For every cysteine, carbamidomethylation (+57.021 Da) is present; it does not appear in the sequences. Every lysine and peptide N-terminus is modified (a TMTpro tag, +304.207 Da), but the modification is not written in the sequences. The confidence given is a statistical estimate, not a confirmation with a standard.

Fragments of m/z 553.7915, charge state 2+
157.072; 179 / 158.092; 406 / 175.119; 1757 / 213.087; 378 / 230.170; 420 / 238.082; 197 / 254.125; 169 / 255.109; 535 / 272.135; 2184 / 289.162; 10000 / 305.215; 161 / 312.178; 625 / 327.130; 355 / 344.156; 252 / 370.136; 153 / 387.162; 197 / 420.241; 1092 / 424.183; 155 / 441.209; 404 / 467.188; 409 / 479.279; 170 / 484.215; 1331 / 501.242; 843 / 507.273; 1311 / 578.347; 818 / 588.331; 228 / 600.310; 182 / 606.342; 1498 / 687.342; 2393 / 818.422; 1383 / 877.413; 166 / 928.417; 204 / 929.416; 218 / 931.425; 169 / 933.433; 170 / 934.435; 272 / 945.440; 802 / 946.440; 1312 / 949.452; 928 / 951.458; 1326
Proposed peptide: DSVPDNR (firm, 98%)
PTMs: only the fixed ones; Elemental formula: C39[13C]7H76N12[15N]2O17; Monoisotopic mass: 1105.5688 Da; Precursor mass error: -0.4 ppm; Matched intensity: 75%; Residues the ladder does not order: P4-D5
What each peak is:
157.072; 179 <?> / 158.092; 406 <y_1-NH3> / 175.119; 1757 <y_1> / 213.087; 378 <int(PD)> / 230.170; 420 <?> / 238.082; 197 <?> / 254.125; 169 <?> / 255.109; 535 <?> / 272.135; 2184 <y_2-NH3> / 289.162; 10000 <y_2> / 305.215; 161 <whole tag> / 312.178; 625 <?> / 327.130; 355 <int(PDN)> / 344.156; 252 <?> / 370.136; 153 <?> / 387.162; 197 <y_3-NH3> / 420.241; 1092 <b_1> / 424.183; 155 <?> / 441.209; 404 <?> / 467.188; 409 <?> / 479.279; 170 <a_2> / 484.215; 1331 <y_4-NH3> / 501.242; 843 <y_4> / 507.273; 1311 <b_2> / 578.347; 818 <a_3> / 588.331; 228 <b_3-H2O> / 600.310; 182 <y_5> / 606.342; 1498 <b_3> / 687.342; 2393 <y_6> / 818.422; 1383 <b_5> / 877.413; 166 <?> / 928.417; 204 <?> / 929.416; 218 <?> / 931.425; 169 <?> / 933.433; 170 <?> / 934.435; 272 <?> / 945.440; 802 <?> / 946.440; 1312 <?> / 949.452; 928 <?> / 951.458; 1326 <?>

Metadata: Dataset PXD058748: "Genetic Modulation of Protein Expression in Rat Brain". Sample source (organism): Rattus norvegicus. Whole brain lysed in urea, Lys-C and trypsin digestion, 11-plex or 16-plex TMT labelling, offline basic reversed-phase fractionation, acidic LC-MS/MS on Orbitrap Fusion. Recorded for this sample: material: whole brain. For digestion, trypsin was used. The peptide ions were fragmented by HCD; the mass spectrometer was Orbitrap Fusion.